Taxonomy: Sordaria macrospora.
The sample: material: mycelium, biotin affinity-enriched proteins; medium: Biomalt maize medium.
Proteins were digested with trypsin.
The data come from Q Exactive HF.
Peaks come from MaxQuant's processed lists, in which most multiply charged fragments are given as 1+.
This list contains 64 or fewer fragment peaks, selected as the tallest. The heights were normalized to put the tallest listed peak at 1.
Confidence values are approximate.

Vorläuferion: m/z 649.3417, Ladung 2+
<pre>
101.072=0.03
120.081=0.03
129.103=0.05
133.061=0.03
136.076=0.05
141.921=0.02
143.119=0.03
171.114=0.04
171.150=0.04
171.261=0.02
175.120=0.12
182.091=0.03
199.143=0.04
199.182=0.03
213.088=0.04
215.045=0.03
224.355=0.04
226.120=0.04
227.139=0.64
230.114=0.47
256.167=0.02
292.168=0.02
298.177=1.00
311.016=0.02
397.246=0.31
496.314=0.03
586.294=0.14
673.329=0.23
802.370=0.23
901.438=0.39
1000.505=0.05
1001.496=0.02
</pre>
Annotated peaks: 175.120 y1, 586.294 y5, 673.329 y6, 802.370 y7, 901.438 y8, 1000.505 y9, 227.139 b2, 298.177 b3, 397.246 b4, 496.314 b5, 199.143 a2, 143.119 VA-28 internal, 171.114 VA internal, 226.120 PQ internal, 101.072 imm(Q)
Shortlist:
1) (+27.99)-VVAVVESPQGER [0.85]
PTMs: formylation on the N-terminus; Theoretical neutral mass: 1296.6674 Da; Precursor error: +1.1 ppm; Bond coverage: 7 of 11; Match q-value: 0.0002; Taxon: Sordaria macrospora; Precursor neutral mass: 1296.669 Da; Order taken from the database: V1-V2, P8-E11